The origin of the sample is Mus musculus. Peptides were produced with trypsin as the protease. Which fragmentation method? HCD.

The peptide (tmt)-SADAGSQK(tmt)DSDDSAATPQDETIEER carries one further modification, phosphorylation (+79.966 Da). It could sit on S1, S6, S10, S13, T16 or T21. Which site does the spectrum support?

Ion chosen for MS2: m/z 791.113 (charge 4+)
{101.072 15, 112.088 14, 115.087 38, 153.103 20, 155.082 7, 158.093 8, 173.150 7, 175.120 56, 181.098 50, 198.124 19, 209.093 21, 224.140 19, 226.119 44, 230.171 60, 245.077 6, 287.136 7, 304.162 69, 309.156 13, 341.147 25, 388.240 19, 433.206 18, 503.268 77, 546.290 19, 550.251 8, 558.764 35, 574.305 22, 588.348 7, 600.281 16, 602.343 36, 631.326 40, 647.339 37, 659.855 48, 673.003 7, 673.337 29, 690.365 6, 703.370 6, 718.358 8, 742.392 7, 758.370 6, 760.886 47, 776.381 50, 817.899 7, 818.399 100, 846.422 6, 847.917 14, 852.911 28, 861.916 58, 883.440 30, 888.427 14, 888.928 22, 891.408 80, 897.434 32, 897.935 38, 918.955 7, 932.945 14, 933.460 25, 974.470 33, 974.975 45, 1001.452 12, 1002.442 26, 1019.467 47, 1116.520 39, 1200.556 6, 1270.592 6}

b13^2 at 861.916, b14^2 at 897.434 and b15^2 at 932.945 can be explained by T16 but not by S13. T16 fits y6 at 776.381, y7 at 891.408 and y8 at 1019.467; the alternative, T21, fails to. There is a fit between b11^2 at 760.886, b12^2 at 818.399 and b13^2 at 861.916 and T16, and none between b11^2 at 760.886, b12^2 at 818.399 and b13^2 at 861.916 and S10. The residue carrying it is T16: (tmt)-SADAGSQK(tmt)DSDDSAAT(ph)PQDETIEER.

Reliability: 99%
Peak annotations: 101.072 is imm Q; 112.088 is imm R-NH3; 158.093 is y1-NH3; 175.120 is y1; 198.124 is int(PQ-CO); 226.119 is int(PQ); 230.171 is tag ion; 245.077 is int(DE); 287.136 is y2-NH3; 304.162 is y2; 341.147 is int(PQD); 388.240 is b2; 433.206 is y3; 503.268 is b3; 546.290 is y4; 550.251 is y9-NH3^2; 558.764 is y9^2; 574.305 is b4; 600.281 is y10-H3PO4^2; 602.343 is b8^2; 631.326 is b5; 647.339 is y5; 659.855 is b9^2; 690.365 is a6; 703.370 is b10^2; 718.358 is b6; 758.370 is y6-H2O; 760.886 is b11^2; 776.381 is y6; 818.399 is b12^2; 846.422 is b7; 852.911 is b13-H2O^2; 861.916 is b13^2; 888.427 is b14-H2O^2; 888.928 is b14-NH3^2; 891.408 is y7; 897.434 is b14^2; 897.935 is b14^2 iso1; 932.945 is b15^2; 974.470 is b16-H3PO4^2; 974.975 is b16-H3PO4^2 iso1; 1001.452 is y8-H2O; 1002.442 is y8-NH3; 1019.467 is y8; 1116.520 is y9; 1270.592 is y11-H3PO4